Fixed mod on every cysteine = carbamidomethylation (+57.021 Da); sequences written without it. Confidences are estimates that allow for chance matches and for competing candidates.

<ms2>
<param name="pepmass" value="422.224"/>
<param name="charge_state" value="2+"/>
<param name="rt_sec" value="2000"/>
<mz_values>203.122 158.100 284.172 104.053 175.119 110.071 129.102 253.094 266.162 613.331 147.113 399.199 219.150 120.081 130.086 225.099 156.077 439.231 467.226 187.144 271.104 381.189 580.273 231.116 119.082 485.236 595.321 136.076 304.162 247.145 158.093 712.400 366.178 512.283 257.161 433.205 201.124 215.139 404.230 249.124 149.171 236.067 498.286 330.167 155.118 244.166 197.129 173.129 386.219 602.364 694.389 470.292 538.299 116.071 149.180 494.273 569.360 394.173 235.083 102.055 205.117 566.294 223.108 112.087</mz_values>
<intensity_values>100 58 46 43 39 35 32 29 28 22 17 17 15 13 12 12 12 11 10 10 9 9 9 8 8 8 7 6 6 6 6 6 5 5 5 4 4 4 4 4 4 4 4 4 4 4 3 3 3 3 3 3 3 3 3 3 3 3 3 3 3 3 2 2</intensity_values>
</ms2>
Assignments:
- y(1), 147.113
- y(2), 284.172
- y(3), 399.199
- y(4), 512.283
- y(5), 613.331
- y(6), 712.400
- b(2), 231.116
- y(1)-H2O, 129.102
- y(1)-NH3, 130.086
- y(2)-H2O, 266.162
- y(3)-H2O, 381.189
- y(4)-H2O, 494.273
- y(5)-H2O, 595.321
- y(6)-H2O, 694.389
- a(2), 203.122
- int VT-CO, 173.129
- int TI-CO, 187.144
- int TI-H2O, 197.129
- int VT, 201.124
- int TI, 215.139
- int DH-CO, 225.099
- int DH, 253.094
- int TID, 330.167
- int IDH, 366.178
- int TIDH, 467.226
- M immonium, 104.053
- H immonium, 110.071
Peptide: MVTIDHK - 0.99
Mods: none
Elemental formula: C36H62N10O11S
Calculated mass: 842.4320 Da
Matched intensity: 63%
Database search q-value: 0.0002
Source protein: RelA/SpoT family protein (relA, D5RBD6)
Location: 427-433
Species: Fusobacterium nucleatum
Neutral mass: 842.433 Da
Residues whose order the peaks leave open: none

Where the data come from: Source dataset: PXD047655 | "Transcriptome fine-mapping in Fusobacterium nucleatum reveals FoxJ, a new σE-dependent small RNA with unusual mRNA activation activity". Origin (species): Fusobacterium nucleatum subsp. nucleatum ATCC 23726. Conditions of this sample: strain: ATCC 23726; material: cells; genome: NZ_CP028109.1. Peptides were generated by digestion with trypsin. Which instrument and fragmentation? Orbitrap Fusion and HCD.